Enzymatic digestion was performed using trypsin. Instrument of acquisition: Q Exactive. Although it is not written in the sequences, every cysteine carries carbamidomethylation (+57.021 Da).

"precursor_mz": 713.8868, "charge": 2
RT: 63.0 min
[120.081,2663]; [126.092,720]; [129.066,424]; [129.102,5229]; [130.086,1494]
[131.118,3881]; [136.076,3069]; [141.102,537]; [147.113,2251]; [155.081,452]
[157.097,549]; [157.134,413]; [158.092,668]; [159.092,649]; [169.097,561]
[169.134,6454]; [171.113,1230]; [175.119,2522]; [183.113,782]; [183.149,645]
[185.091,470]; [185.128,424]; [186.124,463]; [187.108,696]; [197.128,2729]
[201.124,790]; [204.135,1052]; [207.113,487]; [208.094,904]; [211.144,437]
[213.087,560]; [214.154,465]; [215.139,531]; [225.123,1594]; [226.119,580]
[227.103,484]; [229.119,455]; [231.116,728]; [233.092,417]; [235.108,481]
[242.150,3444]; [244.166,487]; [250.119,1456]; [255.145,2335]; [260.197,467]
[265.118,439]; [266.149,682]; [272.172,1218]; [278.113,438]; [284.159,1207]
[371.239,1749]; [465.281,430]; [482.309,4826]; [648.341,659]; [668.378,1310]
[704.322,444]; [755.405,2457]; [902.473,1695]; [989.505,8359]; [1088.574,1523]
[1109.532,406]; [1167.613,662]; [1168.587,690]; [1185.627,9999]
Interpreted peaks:
- 175.119: y1 +R
- 272.172: y2 +P
- 482.309: y4 +PL
- 668.378: y6 +GE
- 755.405: y7 +S
- 902.473: y8 +F
- 989.505: y9 +S
- 1088.574: y10 +V
- 1185.627: y11 +P
- 242.150: b2 +IQ
- 158.092: y1-NH3
- 255.145: y2-NH3
- 465.281: y4-NH3
- 1167.613: y11-H2O
- 648.341: y12-H2O++
- 225.123: b2-NH3
- 214.154: a2
- 169.097: int VS-H2O
- 169.134: int PV-CO
- 183.149: int PL-CO
- 187.108: int VS
- 197.128: int PV
- 207.113: int SF-CO
- 211.144: int PL
- 226.119: int QP
- 227.103: int EP
- 235.108: int SF
- 266.149: int PVS-H2O
- 284.159: int PVS
- 120.081: immonium F
ID: IQPVSFSGEPLPR, almost certain, 99%
Chemical formula: C65H103N17O19
Monoisotopic mass: 1425.7616 Da
Mass error: -1.8 ppm
Matched intensity: 64%
Backbone bonds with an ion: 9 of 12
Observed mass: 1425.759 Da
Stretches of unproven order: I1-Q2, G8-E9, P10-L11